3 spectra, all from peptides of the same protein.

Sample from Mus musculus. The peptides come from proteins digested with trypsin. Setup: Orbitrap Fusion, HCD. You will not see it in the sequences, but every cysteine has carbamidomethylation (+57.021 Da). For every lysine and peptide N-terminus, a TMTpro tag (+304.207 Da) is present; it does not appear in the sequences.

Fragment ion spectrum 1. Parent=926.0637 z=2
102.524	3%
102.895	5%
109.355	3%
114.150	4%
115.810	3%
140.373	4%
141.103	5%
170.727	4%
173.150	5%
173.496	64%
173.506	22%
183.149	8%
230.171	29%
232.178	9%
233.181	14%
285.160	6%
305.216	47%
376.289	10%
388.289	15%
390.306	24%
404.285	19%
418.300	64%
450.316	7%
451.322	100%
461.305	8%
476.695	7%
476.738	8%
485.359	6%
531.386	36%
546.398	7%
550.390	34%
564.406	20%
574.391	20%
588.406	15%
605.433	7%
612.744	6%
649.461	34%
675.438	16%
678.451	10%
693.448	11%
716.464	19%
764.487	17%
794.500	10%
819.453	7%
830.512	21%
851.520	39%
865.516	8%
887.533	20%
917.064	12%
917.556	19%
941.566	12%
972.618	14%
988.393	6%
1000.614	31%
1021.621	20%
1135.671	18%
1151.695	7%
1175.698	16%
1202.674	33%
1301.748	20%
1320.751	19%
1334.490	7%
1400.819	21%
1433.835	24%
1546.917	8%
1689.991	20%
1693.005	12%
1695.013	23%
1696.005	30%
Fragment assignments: y1 +K = 451.322, y2 +V = 550.390, y3 +V = 649.461, y4 +D = 764.487, y5 +S = 851.520, y7 +GI = 1021.621, y8 +N = 1135.671, y10 +GQ = 1320.751, y11 +L = 1433.835, b1 +I = 418.300, b2 +L = 531.386, b3 +G = 588.406, b4 +Q = 716.464, b5 +N = 830.512, b6 +G = 887.533, b7 +I = 1000.614, b9 +SD = 1202.674, b10 +V = 1301.748, b11 +V = 1400.819, a1 = 390.306, a7 = 972.618, p-18(2+) = 917.064, p-17(2+) = 917.556, int NGI = 285.160, cleaved tag = 305.216
Likeliest peptide: ILGQNGISDVVK
P(correct): 0.99

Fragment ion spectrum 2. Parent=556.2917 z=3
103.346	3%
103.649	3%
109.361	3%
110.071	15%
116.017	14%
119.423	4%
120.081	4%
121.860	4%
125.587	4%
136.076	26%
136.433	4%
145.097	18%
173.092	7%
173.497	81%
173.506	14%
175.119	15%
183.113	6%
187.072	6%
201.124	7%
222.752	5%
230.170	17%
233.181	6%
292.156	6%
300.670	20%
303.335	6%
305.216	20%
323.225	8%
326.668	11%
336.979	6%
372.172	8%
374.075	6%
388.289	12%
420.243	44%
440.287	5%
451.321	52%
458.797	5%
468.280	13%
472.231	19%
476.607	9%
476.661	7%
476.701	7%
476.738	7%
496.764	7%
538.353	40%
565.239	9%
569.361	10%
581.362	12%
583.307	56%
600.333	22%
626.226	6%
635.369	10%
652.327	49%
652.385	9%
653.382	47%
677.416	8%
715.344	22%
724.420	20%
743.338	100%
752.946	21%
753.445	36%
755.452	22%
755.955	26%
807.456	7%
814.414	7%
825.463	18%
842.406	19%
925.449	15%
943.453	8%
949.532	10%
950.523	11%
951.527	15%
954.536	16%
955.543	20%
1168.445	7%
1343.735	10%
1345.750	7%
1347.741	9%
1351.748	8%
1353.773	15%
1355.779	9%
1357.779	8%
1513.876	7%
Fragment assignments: y1 +K = 451.321, y2 +S = 538.353, y3 +N(deam) = 653.382, y4 +A = 724.420, y5 +T = 825.463, b1 +D = 420.243, b2 +Y = 583.307, b3 +C = 743.338, b4 +V = 842.406, b5 +T = 943.453, y3-18 = 635.369, y5-18 = 807.456, b5-18 = 925.449, a3 = 715.344, a4 = 814.414, immonium Y = 136.076, cleaved tag = 305.216
Likeliest peptide: DYCVTAN(deam)SK
P(correct): 0.99

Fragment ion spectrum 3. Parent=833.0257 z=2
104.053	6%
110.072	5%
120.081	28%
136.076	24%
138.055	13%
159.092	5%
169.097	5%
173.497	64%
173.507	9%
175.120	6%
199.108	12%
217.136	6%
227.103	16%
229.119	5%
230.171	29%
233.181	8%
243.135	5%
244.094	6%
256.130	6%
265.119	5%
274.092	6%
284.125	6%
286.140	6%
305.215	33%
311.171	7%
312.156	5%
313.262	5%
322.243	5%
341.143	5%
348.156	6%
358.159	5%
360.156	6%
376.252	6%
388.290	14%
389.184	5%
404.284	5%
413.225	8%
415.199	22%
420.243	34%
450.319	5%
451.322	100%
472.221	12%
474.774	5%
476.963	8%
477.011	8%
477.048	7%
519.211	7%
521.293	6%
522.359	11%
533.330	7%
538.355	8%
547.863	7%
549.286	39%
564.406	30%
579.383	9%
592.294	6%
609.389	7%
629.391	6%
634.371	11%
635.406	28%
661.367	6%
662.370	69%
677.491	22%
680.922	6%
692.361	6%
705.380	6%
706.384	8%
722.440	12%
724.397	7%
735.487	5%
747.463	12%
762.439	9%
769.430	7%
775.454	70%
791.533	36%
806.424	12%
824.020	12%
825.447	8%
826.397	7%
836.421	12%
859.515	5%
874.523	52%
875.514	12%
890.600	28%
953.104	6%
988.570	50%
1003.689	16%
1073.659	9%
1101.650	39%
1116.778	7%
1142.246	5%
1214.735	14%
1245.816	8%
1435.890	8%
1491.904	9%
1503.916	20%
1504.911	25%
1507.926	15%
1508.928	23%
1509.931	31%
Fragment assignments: y1 +K = 451.322, y2 +L = 564.406, y3 +L = 677.491, y4 +N = 791.533, y5 +V = 890.600, y6 +I = 1003.689, y7 +L = 1116.778, y8 +Q(deam) = 1245.816, b1 +D = 420.243, b2 +Q(deam) = 549.286, b3 +L = 662.370, b4 +I = 775.454, b5 +V = 874.523, b6 +N = 988.570, b7 +L = 1101.650, b8 +L = 1214.735, a2 = 521.293, a3 = 634.371, a4 = 747.463, a7 = 1073.659, p-18(2+) = 824.020, int Q(deam)L = 243.135, cleaved tag = 305.215
Likeliest peptide: DQ(deam)LIVNLLK
P(correct): 0.99

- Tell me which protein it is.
  L-lactate dehydrogenase A chain (Ldha, P06151).

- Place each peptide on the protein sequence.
  DQLIVNLLK (6-14), DYCVTANSK (82-90), ILGQNGISDVVK (294-305).

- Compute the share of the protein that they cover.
  The protein has 332 residues and they cover 30 of them (9%).